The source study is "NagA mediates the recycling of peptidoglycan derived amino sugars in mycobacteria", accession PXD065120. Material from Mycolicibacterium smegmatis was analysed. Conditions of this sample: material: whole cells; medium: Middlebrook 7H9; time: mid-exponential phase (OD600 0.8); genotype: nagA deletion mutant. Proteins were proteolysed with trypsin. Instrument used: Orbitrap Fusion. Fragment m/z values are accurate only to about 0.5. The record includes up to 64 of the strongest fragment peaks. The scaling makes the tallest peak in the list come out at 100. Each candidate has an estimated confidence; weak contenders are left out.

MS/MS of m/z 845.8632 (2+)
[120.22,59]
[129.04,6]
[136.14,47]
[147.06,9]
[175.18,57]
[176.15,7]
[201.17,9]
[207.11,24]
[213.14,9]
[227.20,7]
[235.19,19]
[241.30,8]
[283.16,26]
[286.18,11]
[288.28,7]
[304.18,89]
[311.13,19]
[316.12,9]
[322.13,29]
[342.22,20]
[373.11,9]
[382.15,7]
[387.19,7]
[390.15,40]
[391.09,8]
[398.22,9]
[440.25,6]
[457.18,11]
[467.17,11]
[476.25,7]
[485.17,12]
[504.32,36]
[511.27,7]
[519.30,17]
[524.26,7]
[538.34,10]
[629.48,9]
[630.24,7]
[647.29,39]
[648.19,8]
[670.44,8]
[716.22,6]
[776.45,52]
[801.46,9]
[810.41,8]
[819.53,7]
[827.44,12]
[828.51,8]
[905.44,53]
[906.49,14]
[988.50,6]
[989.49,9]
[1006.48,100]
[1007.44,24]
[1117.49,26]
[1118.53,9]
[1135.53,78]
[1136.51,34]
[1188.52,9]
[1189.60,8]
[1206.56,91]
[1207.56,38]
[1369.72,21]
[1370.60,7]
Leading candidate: SSFYAETEEQESQR (prob. 99%)
Monoisotopic mass: 1689.7118 Da | Precursor mass error: +0.0 ppm | Intensity explained: 74% | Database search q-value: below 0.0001 | Source protein: Adenosylmethionine--8-amino-7-oxononanoate transaminase (MSMEG_2450, A0QV52) | Measured neutral mass: 1689.712 Da
Ions assigned:
120.22 immonium F
136.14 immonium Y
147.06 a2+
175.18 y1+
286.18 y2-NH3+
304.18 b3-H2O+
322.13 b3+
390.15 y3+
391.09 y3+ isotope
457.18 a4+
467.17 b4-H2O+
485.17 b4+
519.30 y4+
538.34 b5-H2O+
647.29 y5+
648.19 y5+ isotope
776.45 y6+
905.44 y7+
906.49 y7+ isotope
988.50 y8-H2O+
989.49 y8-NH3+
1006.48 y8+
1007.44 y8+ isotope
1117.49 y9-H2O+
1135.53 y9+
1136.51 y9+ isotope
1188.52 y10-H2O+
1189.60 y10-H2O+ isotope
1206.56 y10+
1207.56 y10+ isotope
1369.72 y11+